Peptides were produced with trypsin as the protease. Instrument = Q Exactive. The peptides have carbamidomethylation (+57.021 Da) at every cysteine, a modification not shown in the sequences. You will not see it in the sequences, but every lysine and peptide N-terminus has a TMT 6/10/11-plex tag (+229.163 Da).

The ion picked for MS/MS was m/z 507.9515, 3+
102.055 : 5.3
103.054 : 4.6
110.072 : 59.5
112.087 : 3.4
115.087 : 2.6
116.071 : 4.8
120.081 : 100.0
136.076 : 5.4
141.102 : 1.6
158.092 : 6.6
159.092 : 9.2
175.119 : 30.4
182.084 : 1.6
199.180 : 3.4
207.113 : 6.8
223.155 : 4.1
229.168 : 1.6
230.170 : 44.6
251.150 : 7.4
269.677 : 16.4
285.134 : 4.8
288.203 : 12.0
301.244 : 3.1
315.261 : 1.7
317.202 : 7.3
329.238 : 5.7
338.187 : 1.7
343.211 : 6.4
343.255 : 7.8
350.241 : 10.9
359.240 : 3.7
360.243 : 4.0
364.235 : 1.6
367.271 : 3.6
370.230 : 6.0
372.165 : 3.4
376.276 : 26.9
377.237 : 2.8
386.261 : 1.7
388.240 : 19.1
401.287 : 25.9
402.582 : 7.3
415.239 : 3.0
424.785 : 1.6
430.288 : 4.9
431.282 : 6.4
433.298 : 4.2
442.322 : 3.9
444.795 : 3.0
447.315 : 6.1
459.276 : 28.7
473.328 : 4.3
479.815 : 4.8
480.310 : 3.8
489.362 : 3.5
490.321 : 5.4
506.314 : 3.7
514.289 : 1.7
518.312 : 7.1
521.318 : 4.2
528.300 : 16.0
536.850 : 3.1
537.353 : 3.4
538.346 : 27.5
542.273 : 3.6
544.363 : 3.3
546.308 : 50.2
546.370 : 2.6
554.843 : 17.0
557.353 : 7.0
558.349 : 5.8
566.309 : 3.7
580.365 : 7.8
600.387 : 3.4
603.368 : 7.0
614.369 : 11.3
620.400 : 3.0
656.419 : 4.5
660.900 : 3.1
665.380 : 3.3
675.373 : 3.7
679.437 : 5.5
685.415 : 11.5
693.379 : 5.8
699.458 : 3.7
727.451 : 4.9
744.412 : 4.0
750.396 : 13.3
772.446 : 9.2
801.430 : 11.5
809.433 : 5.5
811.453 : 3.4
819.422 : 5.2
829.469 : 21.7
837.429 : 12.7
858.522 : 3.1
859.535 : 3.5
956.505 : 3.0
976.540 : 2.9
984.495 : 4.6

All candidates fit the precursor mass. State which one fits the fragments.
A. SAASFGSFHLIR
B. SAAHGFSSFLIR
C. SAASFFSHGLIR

Answer: A
Matched b and y ions by option: 19 for A, 6 for B and 11 for C.

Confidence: firm
Fragment ions: Imm-H at 110.072; Imm-R-NH3 at 112.087; Imm-F at 120.081; y1-NH3 at 158.092; y1 at 175.119; HL-CO internal at 223.155; whole tag at 230.170; HL internal at 251.150; y4++ at 269.677; FH internal at 285.134; y2 at 288.203; b1 at 317.202; y5++ at 343.211; a2 at 360.243; HLI internal at 364.235; b2-H2O at 370.230; SFH internal at 372.165; b2 at 388.240; y3 at 401.287; y7++ at 415.239; a3 at 431.282; b3 at 459.276; a4 at 518.312; y4-NH3 at 521.318; b4-H2O at 528.300; y4 at 538.346; b4 at 546.308; a5 at 665.380; b5-H2O at 675.373; y5 at 685.415; b5 at 693.379; b6 at 750.396; y6 at 772.446; a7 at 809.433; y7-H2O at 811.453; b7-H2O at 819.422; y7 at 829.469; b7 at 837.429; a8 at 956.505; y8 at 976.540; b8 at 984.495